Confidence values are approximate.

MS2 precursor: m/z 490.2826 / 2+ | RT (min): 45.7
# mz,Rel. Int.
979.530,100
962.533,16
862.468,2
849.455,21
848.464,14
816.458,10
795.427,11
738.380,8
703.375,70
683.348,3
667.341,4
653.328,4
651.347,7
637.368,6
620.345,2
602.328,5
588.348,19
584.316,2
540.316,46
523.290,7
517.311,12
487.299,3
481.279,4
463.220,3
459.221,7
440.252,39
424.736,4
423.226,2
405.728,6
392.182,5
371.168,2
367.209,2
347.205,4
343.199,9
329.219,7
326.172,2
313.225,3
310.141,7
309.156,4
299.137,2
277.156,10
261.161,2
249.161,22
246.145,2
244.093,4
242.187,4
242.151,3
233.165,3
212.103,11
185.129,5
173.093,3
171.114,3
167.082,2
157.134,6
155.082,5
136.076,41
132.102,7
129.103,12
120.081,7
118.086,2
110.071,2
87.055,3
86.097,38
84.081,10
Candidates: {"KLSPNPPNL": "very strong"}
Mods: none; Monoisotopic mass: 978.5498 Da
Peak assignments: y1+ (132.102); y2+ (246.145); y3+ (343.199); y4+ (440.252); y6+ (651.347); y7+ (738.380); b2+ (242.187); b3+ (329.219); b5+ (540.316); b6+ (637.368); b8+ (848.464); b8++ (424.736); y3-NH3+ (326.172); y4-NH3+ (423.226); b5-NH3+ (523.290); b6-NH3+ (620.345); parent-H2O++ (481.279); SPN internal (299.137); PNP internal (309.156); imm K-NH3 (84.081); imm L/I (86.097); imm N (87.055)
Looks chimeric with: YLDAGLART/2 at m/z 490.26, with b2+ (277.156); y3+ (347.205); b3+ (392.182); b4+ (463.220); y5+ (517.311); y6+ (588.348); y7+ (703.375); y8+ (816.458)

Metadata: The sample material stems from Homo sapiens. The sample: run type: fraction series; strain: SK-N-MC expressing HLA-A*02:01; material: cells; health: Ewing sarcoma; treatment: untreated; extract: HLA class I peptides (bb7.2 immunoprecipitation); fraction: 5. These are peptides measured without any protease digest. Data were collected on Orbitrap Fusion.